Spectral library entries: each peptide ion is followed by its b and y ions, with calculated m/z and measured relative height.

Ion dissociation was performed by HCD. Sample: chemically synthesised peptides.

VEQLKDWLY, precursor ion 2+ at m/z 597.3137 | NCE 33
182.081 / 100.0 [y1]
229.118 / 56.0 [b2]
295.165 / 16.0 [y2]
357.177 / 45.0 [b3]
450.235 / 7.0 [b7++]
470.261 / 20.0 [b4]
506.777 / 3.0 [b8++]
598.356 / 6.0 [b5]
713.383 / 34.0 [b6]
724.366 / 22.0 [y5]
837.451 / 15.0 [y6]
899.462 / 46.0 [b7]
965.509 / 14.0 [y7]
1012.546 / 13.0 [b8]
1094.552 / 5.0 [y8]

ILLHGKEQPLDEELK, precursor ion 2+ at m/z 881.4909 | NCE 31
147.113 / 39.2 [y1]
227.175 / 51.0 [b2]
260.197 / 49.0 [y2]
340.259 / 7.8 [b3]
389.239 / 13.7 [y3]
477.318 / 27.4 [b4]
518.282 / 41.2 [y4]
534.340 / 13.7 [b5]
622.854 / 15.7 [b11++]
633.309 / 17.7 [y5]
643.335 / 7.8 [y11++]
662.435 / 9.8 [b6]
711.865 / 100.0 [y12++]
751.896 / 31.4 [b13++]
768.407 / 56.9 [y13++]
808.438 / 15.7 [b14++]
843.446 / 56.9 [y7]
919.536 / 39.2 [b8]
1100.547 / 17.7 [y9]
1228.642 / 17.7 [y10]
1244.700 / 15.7 [b11]
1285.663 / 58.8 [y11]
1373.742 / 9.8 [b12]
1422.722 / 19.6 [y12]
1502.785 / 11.8 [b13]
1535.806 / 7.8 [y13]

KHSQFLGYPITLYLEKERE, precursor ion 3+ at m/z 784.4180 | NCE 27
148.060 / 83.4 [y1]
266.161 / 50.0 [b2]
433.204 / 16.7 [y3]
481.252 / 50.0 [b4]
483.748 / 33.3 [y7++]
529.775 / 66.7 [b9++]
540.290 / 33.3 [y8++]
561.299 / 33.3 [y4]
586.317 / 33.3 [b10++]
590.814 / 50.0 [y9++]
628.320 / 66.7 [b5]
636.840 / 66.7 [b11++]
690.342 / 66.7 [y5]
693.382 / 33.3 [b12++]
695.882 / 100.0 [y11++]
741.404 / 33.3 [b6]
774.914 / 33.3 [b13++]
798.426 / 16.7 [b7]
803.426 / 100.0 [y6]
805.925 / 33.3 [y13++]
936.001 / 16.7 [y15++]
961.489 / 83.4 [b8]
966.489 / 100.0 [y7]
1043.546 / 66.7 [y17++]
1079.573 / 33.3 [y8]
1180.621 / 50.0 [y9]
1390.758 / 16.7 [y11]

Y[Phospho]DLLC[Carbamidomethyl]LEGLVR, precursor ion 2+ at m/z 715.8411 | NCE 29
175.119 / 9.0 [y1]
274.187 / 8.0 [y2]
359.064 / 24.0 [b2]
387.271 / 2.0 [y3]
423.729 / 3.0 [y7++]
444.293 / 25.0 [y4]
472.148 / 32.0 [b3]
480.271 / 1.0 [y8++]
536.813 / 2.0 [y9++]
573.336 / 25.0 [y5]
585.232 / 6.0 [b4]
686.420 / 33.0 [y6]
745.263 / 4.0 [b5]
846.450 / 100.0 [y7]
959.534 / 40.0 [y8]
1072.618 / 7.0 [y9]

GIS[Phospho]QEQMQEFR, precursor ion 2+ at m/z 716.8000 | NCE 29
171.113 / 7.0 [b2]
175.119 / 27.0 [y1]
322.187 / 47.0 [y2]
338.111 / 7.0 [b3]
451.230 / 41.0 [y3]
579.289 / 50.0 [y4]
710.329 / 74.0 [y5]
838.388 / 100.0 [y6]
967.430 / 84.0 [y7]
1095.489 / 16.0 [y8]

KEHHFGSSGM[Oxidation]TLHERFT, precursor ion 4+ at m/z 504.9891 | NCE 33
120.066 / 39.4 [y1]
258.145 / 8.4 [b2]
266.635 / 39.4 [b4++]
267.134 / 14.1 [y2]
340.169 / 42.3 [b5++]
345.172 / 93.0 [y5++]
368.680 / 15.5 [b6++]
369.847 / 2.8 [y9+++]
395.204 / 52.1 [b3]
401.714 / 15.5 [y6++]
405.845 / 2.8 [b11+++]
412.196 / 7.0 [b7++]
423.235 / 29.6 [y3]
452.238 / 14.1 [y7++]
455.712 / 2.8 [b8++]
484.223 / 40.8 [b9++]
495.898 / 7.0 [y13+++]
525.755 / 14.1 [y8++]
532.263 / 42.3 [b4]
541.584 / 40.8 [y14+++]
552.278 / 66.2 [y4]
554.266 / 23.9 [y9++]
557.740 / 21.1 [b10++]
584.274 / 2.8 [b15+++]
587.271 / 26.8 [y15+++]
597.782 / 22.5 [y10++]
608.264 / 12.7 [b11++]
630.285 / 21.1 [y16+++]
633.297 / 2.8 [b16+++]
641.298 / 23.9 [y11++]
669.809 / 63.4 [y12++]
689.337 / 100.0 [y5]
743.343 / 33.8 [y13++]
802.421 / 12.7 [y6]
811.873 / 9.9 [y14++]
880.402 / 2.8 [y15++]
903.468 / 12.7 [y7]